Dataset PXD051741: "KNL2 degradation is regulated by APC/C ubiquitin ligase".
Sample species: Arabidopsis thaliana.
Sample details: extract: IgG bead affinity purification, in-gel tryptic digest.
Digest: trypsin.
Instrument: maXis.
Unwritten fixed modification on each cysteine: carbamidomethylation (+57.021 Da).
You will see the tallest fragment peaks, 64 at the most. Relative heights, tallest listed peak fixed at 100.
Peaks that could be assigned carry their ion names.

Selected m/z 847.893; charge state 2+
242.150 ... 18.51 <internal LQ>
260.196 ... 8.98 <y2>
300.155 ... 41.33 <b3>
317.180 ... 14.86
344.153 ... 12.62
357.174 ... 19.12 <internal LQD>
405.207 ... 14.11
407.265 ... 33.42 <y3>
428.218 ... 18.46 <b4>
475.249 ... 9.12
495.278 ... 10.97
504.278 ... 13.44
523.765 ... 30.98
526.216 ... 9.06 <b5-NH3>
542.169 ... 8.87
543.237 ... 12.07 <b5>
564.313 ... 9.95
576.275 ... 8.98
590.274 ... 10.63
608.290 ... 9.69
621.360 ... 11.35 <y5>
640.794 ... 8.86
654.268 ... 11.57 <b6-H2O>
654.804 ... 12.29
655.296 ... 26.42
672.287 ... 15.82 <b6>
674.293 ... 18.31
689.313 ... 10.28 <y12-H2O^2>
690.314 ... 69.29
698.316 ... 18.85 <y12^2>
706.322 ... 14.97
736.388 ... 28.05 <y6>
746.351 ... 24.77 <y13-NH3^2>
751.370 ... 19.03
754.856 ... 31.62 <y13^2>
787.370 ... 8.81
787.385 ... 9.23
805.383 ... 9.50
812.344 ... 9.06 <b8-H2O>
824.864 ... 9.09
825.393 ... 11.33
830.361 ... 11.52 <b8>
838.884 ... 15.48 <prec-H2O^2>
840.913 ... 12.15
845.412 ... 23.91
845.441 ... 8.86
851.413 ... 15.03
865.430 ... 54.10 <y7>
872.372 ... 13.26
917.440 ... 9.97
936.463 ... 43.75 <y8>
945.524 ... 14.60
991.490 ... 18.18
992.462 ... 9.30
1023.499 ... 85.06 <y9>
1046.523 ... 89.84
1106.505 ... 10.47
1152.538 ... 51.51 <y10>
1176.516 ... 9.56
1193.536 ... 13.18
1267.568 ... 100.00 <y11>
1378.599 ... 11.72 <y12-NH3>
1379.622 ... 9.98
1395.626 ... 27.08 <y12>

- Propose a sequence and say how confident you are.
  GELQDESAEDDVFLK (almost certain)

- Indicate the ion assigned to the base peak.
  At m/z 1267.568: y11, corresponding to the last 11 residues (DESAEDDVFLK), charge 1+.

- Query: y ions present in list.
  y2, y3, y5, y6, y7, y8, y9, y10, y11, y12 and y13.

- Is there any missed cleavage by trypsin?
  Zero.